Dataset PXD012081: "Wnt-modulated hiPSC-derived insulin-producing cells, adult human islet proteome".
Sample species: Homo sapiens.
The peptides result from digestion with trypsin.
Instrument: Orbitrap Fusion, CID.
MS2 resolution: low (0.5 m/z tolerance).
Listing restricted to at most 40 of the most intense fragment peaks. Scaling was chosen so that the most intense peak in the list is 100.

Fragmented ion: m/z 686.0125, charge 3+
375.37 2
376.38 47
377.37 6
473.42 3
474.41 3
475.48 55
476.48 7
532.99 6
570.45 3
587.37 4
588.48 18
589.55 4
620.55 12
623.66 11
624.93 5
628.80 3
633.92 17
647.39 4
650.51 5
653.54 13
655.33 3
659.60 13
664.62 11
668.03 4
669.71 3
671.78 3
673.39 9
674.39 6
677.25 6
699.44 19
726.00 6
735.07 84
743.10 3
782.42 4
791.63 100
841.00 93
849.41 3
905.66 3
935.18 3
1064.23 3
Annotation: 376.38 y1 | 475.48 y2 | 588.48 y3 | 659.60 y4 | 905.66 y6 | 532.99 b7++ | 633.92 b9++ | 699.44 b10++ | 735.07 b11++ | 791.63 b12++ | 841.00 b13++ | 587.37 b3-NH3 | 624.93 b9-H2O++ | 726.00 b11-H2O++ | 673.39 a4 | 377.37 y1 isotope | 589.55 y3 isotope
First choice: (tmt)-DMQPSM(ox)ESDMALVK(tmt), 0.50 / (tmt)-DM(ox)QPSMESDMALVK(tmt), 0.45
Same sequence; the site is what is uncertain.
Protein match: Microtubule-associated protein 4 (MAP4, P27816)
Position in protein: 291-304
Taxon: Homo sapiens